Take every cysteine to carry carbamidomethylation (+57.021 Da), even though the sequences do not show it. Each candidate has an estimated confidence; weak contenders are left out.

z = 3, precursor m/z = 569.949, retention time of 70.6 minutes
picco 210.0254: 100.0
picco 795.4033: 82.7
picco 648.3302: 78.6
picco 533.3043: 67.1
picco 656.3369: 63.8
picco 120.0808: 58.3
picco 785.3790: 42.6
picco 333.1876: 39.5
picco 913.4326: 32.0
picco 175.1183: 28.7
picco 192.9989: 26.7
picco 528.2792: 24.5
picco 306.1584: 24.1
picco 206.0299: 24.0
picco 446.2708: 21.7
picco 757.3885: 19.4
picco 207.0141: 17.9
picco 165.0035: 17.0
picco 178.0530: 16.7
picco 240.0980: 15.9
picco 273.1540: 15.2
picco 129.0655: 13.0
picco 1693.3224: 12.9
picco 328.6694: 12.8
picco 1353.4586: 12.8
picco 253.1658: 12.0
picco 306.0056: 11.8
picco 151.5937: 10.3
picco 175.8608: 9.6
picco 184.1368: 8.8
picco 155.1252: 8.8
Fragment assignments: 175.12: y1 +R | 333.19: y3 +SA | 446.27: y4 +I | 533.30: y5 +S | 648.33: y6 +D | 795.40: y7 +F | 528.28: b4 | 656.34: b5 +Q | 328.67: b5²⁺ | 785.38: b6 +E | 913.43: b7 +Q | 253.17: b2-NH3 | 120.08: imm F
Ranking:
  LREEQEQFDSISAR (prob. 0.99)
Theoretical neutral mass: 1706.8224 Da
Matched intensity: 61%
Backbone bonds with an ion: 9 of 13
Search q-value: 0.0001
Precursor neutral mass: 1706.825 Da
Residues the ladder does not order: L1-E4, S12-A13

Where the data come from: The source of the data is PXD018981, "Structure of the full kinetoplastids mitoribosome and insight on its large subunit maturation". The study covers Leishmania tarentolae and Trypanosoma cruzi cruzi. Enzyme used for proteolysis: trypsin. Run on Q Exactive.